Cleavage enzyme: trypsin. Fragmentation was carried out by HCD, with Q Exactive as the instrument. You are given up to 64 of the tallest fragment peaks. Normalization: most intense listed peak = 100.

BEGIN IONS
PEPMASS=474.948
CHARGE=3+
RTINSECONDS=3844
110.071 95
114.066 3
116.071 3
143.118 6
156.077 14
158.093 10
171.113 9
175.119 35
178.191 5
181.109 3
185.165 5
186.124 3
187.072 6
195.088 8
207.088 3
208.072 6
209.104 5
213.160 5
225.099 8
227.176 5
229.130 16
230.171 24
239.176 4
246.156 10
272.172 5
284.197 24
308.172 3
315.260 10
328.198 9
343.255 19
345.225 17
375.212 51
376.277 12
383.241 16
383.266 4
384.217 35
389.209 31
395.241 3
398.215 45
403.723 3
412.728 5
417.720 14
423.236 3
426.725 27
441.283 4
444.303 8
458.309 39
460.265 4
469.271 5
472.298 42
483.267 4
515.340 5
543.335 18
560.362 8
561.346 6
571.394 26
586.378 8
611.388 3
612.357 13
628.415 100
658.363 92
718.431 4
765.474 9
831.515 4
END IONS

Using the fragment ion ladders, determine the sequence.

For the precursor at m/z 474.948 in charge state 3+, the neutral mass is 1421.822 Da.

y series, read from the C-terminus, beginning at water plus a proton (19.018):
y1 175.119: +156.101 = R
y2 246.156: +71.037 = A
y3 345.225: +99.069 = V
y4 458.309: +113.084 = L/I
y5 571.394: +113.085 = L/I
y6 628.415: +57.021 = G
y7 765.474: +137.059 = H
Last y ion to MH+: 657.36 = an unread stretch

Starting from a proton (1.007), the b series reads from the N-terminus:
b1 343.255: +342.248 = L/I with the terminal +229.16
b2 472.298: +129.043 = E
b3 543.335: +71.037 = A
b4 658.363: +115.028 = a mass that would fit D

Sequence with mass gaps: [TMT6plex]-LEA(115.028 Da)HGLLVAR. Each L may be isoleucine.

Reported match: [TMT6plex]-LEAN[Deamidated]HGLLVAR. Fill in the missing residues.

The gap of 115.028 is N[Deamidated], calculated 115.027.
Total: 1421.819 Da calculated, 1421.822 Da from the precursor.

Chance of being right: 99%
Labelled peaks:
175.12: y(1)
246.16: y(2)
345.23: y(3)
458.31: y(4)
571.39: y(5)
628.42: y(6)
765.47: y(7)
383.24: y(7)^2
343.26: b(1)
472.30: b(2)
543.34: b(3)
658.36: b(4)
398.22: b(5)^2
426.73: b(6)^2
483.27: b(7)^2
158.09: y(1)-NH3
229.13: y(2)-NH3
328.20: y(3)-NH3
441.28: y(4)-NH3
611.39: y(6)-NH3
389.21: b(5)-H2O^2
417.72: b(6)-H2O^2
315.26: a(1)
444.30: a(2)
515.34: a(3)
469.27: parent-NH3^3
143.12: int GL-CO
171.11: int GL
185.17: int LV-CO
187.07: int AN[Deamidated]
195.09: int HG
213.16: int LV
227.18: int LL
284.20: int GLL
308.17: int HGL
383.27: int GLLV
110.07: H immonium
230.17: whole tag